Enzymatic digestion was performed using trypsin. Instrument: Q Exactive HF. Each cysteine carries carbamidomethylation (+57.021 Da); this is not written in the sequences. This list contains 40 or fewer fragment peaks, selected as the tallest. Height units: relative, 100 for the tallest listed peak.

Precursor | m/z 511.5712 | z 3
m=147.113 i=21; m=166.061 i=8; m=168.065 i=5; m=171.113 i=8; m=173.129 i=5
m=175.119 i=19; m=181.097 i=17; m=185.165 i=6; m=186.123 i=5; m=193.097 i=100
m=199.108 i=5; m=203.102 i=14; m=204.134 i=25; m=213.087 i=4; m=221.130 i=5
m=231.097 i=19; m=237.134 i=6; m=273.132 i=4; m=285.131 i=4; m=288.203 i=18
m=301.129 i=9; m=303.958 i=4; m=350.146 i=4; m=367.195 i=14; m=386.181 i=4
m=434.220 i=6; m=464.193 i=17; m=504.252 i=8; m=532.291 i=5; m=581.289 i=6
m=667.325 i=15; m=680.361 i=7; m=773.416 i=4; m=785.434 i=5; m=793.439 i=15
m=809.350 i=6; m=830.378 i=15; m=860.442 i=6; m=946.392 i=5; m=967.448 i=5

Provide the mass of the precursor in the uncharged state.
It comes to 1531.692 Da, via (m/z − 1.00728) × 3.

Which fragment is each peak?
147.113 is y(1), 204.134 is y(2), 367.195 is y(3), 504.252 is y(4), 667.325 is y(5), 830.378 is y(6), 967.448 is y(7), 186.123 is y(2)-H2O, 193.097 is a(2), 171.113 is internal PT-CO, 181.097 is internal PT-H2O, 199.108 is internal PT, 273.132 is internal HY-CO, 285.131 is internal FH, 301.129 is internal HY, 386.181 is internal TFH, 464.193 is internal HYY

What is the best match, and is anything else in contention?
GYPTFHYYHYGK
Confidence: 99%
Alternatives: none

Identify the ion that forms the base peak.
That peak, m/z 193.097, is a(2): the first 2 residues (GY), charge 1+, minus CO.

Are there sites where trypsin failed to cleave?
Count: 0.